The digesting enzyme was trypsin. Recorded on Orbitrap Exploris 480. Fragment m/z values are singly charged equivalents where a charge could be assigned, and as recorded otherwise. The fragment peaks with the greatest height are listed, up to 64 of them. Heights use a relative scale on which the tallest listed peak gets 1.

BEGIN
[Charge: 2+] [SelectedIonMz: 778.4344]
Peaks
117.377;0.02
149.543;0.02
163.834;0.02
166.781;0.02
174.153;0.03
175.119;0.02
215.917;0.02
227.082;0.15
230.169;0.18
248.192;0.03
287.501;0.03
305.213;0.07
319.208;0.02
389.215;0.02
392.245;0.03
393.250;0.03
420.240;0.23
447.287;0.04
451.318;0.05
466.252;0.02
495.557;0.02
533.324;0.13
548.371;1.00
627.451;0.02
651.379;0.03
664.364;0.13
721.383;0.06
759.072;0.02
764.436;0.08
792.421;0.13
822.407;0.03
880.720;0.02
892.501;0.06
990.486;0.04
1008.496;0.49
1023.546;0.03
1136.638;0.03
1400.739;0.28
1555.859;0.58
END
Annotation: 548.371 [y2], 1555.859 [p], 1008.496 [b7], 420.240 [b1], 664.364 [b3], 792.421 [b5], 533.324 [b2], 764.436 [y4], 305.213 [tag ion], 892.501 [y6], 721.383 [b4], 451.318 [y1], 990.486 [b7-H2O], 1136.638 [y8], 1023.546 [y7], 392.245 [a1]
Ranked matches:
* (tmtpro)-DLMGATDPK(tmtpro) [99%]
Mods: a TMTpro tag on the N-terminus and a TMTpro tag on K9
Error: -1.9 ppm
Explained intensity: 74%
Measured neutral mass: 1554.854 Da
Order not shown by the fragments: T6-D7